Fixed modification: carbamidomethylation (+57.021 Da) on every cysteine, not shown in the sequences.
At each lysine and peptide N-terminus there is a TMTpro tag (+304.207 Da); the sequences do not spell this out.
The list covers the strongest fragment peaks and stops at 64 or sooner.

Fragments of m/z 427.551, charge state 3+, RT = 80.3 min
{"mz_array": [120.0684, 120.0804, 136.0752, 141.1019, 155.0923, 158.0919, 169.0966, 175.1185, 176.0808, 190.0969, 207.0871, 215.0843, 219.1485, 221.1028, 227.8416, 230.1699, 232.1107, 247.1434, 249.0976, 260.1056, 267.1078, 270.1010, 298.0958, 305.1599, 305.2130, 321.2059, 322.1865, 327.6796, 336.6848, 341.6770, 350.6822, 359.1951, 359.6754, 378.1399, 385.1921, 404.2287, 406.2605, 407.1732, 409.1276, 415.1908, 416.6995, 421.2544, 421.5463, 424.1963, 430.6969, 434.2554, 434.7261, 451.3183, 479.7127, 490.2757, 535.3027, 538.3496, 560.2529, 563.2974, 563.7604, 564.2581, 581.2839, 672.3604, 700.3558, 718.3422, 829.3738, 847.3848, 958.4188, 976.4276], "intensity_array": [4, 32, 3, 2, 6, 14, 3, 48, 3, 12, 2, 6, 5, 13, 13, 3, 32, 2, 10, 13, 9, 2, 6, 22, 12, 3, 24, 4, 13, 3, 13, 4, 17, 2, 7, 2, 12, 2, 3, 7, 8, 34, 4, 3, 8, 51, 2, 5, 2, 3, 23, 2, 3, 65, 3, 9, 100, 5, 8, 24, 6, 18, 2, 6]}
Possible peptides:
1) EEHCVFR (prob. 0.99)
Formula: C49[13C]7H86N14[15N]2O16S
Monoisotopic mass: 1279.6304 Da
Backbone bonds with an ion: 6 of 6
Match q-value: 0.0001
Taxon: Homo sapiens
Observed mass: 1279.631 Da
Assignments:
120.0804 → immonium F
158.0919 → y1-NH3
175.1185 → y1
219.1485 → VF-CO internal
232.1107 → CV-CO internal
247.1434 → VF internal
249.0976 → EH-H2O internal
260.1056 → CV internal
267.1078 → EH internal
270.1010 → HC-CO internal
298.0958 → HC internal
305.1599 → y2-NH3
305.2130 → whole tag
322.1865 → y2
341.6770 → b3-H2O^2
350.6822 → b3^2
359.6754 → y5^2
404.2287 → y3-NH3
406.2605 → a1
407.1732 → CVF internal
415.1908 → y6-H2O^2
421.2544 → y3
421.5463 → prec-H2O^3
424.1963 → y6^2
430.6969 → b4^2
434.2554 → b1
535.3027 → a2
563.2974 → b2
564.2581 → y4-NH3
581.2839 → y4
672.3604 → a3
700.3558 → b3
718.3422 → y5
829.3738 → y6-H2O
847.3848 → y6

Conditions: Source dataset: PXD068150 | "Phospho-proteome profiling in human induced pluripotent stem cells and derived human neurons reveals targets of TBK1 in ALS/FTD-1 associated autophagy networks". Organism of origin: Homo sapiens. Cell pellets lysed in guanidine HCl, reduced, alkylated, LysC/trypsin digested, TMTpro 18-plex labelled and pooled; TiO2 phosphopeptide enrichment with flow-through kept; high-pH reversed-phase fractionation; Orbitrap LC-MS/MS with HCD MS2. Sample conditions: method: TMTpro 18-plex, Orbitrap HCD MS2. The enzyme used for digestion was trypsin. The experiment used HCD for fragmentation.